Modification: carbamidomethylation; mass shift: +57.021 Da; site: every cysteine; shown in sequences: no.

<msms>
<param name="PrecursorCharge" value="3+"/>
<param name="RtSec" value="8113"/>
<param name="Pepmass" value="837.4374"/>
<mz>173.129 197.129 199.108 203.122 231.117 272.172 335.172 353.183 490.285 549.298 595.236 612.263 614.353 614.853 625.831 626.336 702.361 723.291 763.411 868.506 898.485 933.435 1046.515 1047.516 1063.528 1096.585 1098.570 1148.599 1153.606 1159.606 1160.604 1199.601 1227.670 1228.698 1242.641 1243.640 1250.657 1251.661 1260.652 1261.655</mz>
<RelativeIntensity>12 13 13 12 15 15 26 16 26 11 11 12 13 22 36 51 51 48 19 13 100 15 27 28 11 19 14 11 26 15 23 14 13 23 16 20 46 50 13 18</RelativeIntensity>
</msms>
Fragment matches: 490.285 (y4); 702.361 (y6 +PD); 898.485 (y8 +PV); 1096.585 (y10 +PT); 1153.606 (y11 +G); 1250.657 (y12 +P); 625.831 (y12^2); 595.236 (b4); 723.291 (b5 +Q); 933.435 (b7 +PL); 1046.515 (b8 +L); 1159.606 (b9 +L); 1260.652 (b10 +T); 1242.641 (b10-H2O); 1243.640 (b10-NH3); 197.129 (int PV); 199.108 (int TP); 353.183 (int TPGP); 626.336 (y12^2 iso1); 1047.516 (b8 iso1); 1251.661 (y12 iso1); 1261.655 (b10 iso1)
Putative peptide: MYYHQPLLLTPGPTPVPDAIMR (very strong, 99%)
PTMs: none
Chemical formula: C116H180N28O30S2
Theoretical neutral mass: 2509.2862 Da
Cleavages seen: 11 of 21
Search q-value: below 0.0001
Precursor neutral mass: 2509.290 Da

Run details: The sample comes from Staphylococcus aureus. Conditions of this sample: material: cytoplasmic proteins; method: label-free nanoLC-MS/MS. The enzyme used for digestion was trypsin.